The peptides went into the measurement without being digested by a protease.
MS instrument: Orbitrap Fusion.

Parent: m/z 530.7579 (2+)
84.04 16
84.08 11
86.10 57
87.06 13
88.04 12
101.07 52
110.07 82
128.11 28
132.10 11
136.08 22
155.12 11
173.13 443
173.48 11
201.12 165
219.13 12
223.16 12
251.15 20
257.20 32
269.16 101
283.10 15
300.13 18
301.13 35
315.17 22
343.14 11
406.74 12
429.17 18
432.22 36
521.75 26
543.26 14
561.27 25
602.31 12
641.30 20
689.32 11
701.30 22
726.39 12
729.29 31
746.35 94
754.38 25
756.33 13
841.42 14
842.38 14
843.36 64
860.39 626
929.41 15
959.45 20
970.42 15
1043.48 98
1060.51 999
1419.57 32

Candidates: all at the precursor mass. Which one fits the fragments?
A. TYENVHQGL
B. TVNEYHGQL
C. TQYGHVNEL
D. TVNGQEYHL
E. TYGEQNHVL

It's D: TVNGQEYHL. b and y ion matches: 3 for A, 7 for B, 3 for C, 11 for D and 3 for E.

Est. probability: 0.99
Ions assigned: 84.04 immonium E-18 | 86.10 immonium L/I | 87.06 immonium N | 101.07 immonium Q | 110.07 immonium H | 132.10 y_1 | 136.08 immonium Y | 173.13 a_2 | 201.12 b_2 | 251.15 y_2-18 | 269.16 y_2 | 300.13 internal-NGQ | 301.13 internal-YH | 315.17 b_3 | 429.17 internal-NGQE | 432.22 y_3 | 521.75 precursor-18(2+) | 543.26 y_4-18 | 561.27 y_4 | 689.32 y_5 | 746.35 y_6 | 842.38 y_7-18 | 843.36 y_7-17 | 860.39 y_7 | 929.41 b_8 | 959.45 y_8 | 1060.51 precursor